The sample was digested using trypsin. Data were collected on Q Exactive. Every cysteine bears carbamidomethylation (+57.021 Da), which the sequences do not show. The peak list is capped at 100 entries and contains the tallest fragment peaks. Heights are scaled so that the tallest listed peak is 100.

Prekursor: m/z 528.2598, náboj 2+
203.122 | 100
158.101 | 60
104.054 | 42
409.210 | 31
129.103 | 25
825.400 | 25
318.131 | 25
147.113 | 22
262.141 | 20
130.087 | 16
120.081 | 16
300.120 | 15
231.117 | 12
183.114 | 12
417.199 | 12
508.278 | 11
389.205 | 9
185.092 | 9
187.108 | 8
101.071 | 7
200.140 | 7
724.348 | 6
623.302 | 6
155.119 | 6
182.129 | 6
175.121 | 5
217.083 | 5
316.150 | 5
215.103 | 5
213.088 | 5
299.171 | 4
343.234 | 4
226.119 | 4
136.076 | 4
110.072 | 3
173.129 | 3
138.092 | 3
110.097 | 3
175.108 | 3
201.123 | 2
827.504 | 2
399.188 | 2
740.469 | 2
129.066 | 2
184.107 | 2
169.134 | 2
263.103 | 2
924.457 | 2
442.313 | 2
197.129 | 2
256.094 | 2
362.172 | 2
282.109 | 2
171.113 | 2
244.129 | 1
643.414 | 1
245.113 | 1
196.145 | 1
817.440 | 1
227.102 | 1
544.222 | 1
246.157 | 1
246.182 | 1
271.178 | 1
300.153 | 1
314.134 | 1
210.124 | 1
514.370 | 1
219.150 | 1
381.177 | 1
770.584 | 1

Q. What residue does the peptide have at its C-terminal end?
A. That is lysine (K).

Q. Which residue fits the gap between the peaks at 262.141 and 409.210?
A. The distance between the peaks is 147.069, which fits the residue mass of phenylalanine (F), 147.068.

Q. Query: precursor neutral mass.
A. That works out to 1054.505 Da: (m/z − 1.00728) × 2.

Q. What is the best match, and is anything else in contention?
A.
1. MVTTDVFDK	almost certain, 99%

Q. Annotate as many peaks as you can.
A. 104.05 [imm(M)], 120.08 [imm(F)], 129.10 [y1-H2O], 130.09 [y1-NH3], 147.11 [y1], 173.13 [int(VT-CO)], 183.11 [int(VT-H2O)], 187.11 [int(DV-CO)], 201.12 [int(VT)], 203.12 [a2], 215.10 [int(DV)], 217.08 [int(TD)], 231.12 [b2], 244.13 [y2-H2O], 245.11 [y2-NH3], 262.14 [y2], 263.10 [int(FD)], 300.12 [int(TTD-H2O)], 316.15 [int(TDV)], 318.13 [int(TTD)], 362.17 [int(DVF)], 409.21 [y3], 417.20 [int(VTTD)], 508.28 [y4], 623.30 [y5], 724.35 [y6], 825.40 [y7]

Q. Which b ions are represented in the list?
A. b2.

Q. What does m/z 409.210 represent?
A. Identity of m/z 409.210: y3 - the last 3 residues (FDK), charge 1+.